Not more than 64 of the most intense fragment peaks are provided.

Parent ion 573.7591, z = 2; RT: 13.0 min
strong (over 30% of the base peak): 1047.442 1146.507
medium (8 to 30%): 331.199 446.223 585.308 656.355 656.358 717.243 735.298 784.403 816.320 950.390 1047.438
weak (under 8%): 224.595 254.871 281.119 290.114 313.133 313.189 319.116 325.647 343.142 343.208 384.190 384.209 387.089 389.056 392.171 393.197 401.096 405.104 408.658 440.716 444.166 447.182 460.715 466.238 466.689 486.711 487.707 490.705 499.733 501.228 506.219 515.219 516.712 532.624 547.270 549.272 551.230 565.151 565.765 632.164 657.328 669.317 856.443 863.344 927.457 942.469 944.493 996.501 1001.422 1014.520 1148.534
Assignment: VPSQC(cam)EDPSK, secure
Mods: carbamidomethylation on C5 | Intensity explained: 53% | Source protein: Uncharacterized protein (CCNA_00478, A0A0H3C6Y3) | Location: 62-71 | Species: Caulobacter vibrioides
Fragment ions:
1047.442 y9
1146.507 precursor
816.320 b7
950.390 y8
331.199 y3
446.223 y4
735.298 y6
313.189 y3-H2O
515.219 y9-H2O²⁺
466.689 y8-H2O²⁺

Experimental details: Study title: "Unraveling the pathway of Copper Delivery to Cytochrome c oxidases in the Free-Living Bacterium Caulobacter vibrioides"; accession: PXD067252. The sample originates from Caulobacter vibrioides NA1000. Conditions of this sample: strain: NA1000; material: whole cells. The proteins had been digested by trypsin. Measured on timsTOF Pro.